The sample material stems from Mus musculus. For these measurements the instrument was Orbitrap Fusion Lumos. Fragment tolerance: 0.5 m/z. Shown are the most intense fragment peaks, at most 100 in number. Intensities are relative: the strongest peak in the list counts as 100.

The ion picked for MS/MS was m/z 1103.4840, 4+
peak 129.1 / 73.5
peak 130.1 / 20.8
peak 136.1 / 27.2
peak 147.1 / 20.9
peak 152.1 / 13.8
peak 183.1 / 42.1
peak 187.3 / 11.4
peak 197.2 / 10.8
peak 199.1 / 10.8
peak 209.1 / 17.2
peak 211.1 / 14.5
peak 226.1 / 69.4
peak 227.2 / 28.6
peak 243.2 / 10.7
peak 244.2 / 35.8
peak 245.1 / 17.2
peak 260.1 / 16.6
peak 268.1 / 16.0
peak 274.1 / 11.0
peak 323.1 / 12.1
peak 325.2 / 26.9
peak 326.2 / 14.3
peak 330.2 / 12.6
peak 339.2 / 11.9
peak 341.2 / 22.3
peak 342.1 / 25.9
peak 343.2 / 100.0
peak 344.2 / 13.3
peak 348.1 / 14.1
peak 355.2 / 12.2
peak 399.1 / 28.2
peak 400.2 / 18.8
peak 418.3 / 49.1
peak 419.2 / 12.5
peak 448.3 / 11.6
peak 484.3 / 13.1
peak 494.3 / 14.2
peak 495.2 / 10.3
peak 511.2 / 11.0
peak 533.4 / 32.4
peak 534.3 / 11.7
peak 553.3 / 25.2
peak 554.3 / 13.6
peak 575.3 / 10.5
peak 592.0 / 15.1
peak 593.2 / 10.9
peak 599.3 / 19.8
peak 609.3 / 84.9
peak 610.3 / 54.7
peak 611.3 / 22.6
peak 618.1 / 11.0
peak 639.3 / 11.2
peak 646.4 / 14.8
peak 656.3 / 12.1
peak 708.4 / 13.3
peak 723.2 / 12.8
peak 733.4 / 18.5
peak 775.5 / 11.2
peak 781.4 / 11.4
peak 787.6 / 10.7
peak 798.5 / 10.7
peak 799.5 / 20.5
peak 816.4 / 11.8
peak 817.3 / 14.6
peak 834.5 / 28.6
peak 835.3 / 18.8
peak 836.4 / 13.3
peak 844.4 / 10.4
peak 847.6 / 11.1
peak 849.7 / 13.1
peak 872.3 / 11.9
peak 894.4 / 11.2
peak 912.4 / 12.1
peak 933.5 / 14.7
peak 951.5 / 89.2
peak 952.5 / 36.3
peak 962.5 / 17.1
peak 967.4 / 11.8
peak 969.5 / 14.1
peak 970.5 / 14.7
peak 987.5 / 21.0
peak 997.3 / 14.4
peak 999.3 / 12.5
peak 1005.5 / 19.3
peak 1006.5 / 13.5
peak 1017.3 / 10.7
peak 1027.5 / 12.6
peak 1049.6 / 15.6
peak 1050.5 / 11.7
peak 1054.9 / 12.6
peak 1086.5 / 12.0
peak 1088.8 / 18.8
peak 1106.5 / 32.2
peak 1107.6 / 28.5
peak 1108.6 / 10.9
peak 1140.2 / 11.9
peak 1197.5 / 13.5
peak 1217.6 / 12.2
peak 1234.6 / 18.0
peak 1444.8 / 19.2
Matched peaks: {"y1": 147.1, "y2": 260.1, "y4": 418.3, "y5": 533.4, "y6": 646.4, "y7": 733.4, "y8": 834.5, "y9": 962.5, "y10": 1049.6, "y11": 1106.5, "y12": 1234.6, "y14": 1444.8, "b2": 244.2, "b3": 343.2, "b5": 553.3, "b9": 951.5, "b14++": 775.5, "y1-H2O": 129.1, "y2-NH3": 243.2, "y12-NH3": 1217.6, "b2-H2O": 226.1, "b3-H2O": 325.2, "b9-H2O": 933.5, "b18-H3PO4++": 969.5, "Imm-Y": 136.1, "y4 isotope": 419.2, "y5 isotope": 534.3, "y8 isotope": 835.3, "b9 isotope": 952.5, "y10 isotope": 1050.5, "y11 isotope": 1107.6}
Possible peptides: {"KDVPLGPEDPKEEDGS(+79.97)FDYS(+79.97)DEDNKPLQGSQTSLDGTIK": "75%", "KDVPLGPEDPKEEDGS(+79.97)FDY(+79.97)SDEDNKPLQGSQTSLDGTIK": "15%", "KDVPLGPEDPKEEDGSFDY(+79.97)S(+79.97)DEDNKPLQGSQTSLDGTIK": "10%"}
Too few site-determining ions to place the modification firmly.
Protein match: Neurofascin (Nfasc, Q810U3)
Residues: 1145-1183
Species: Mus musculus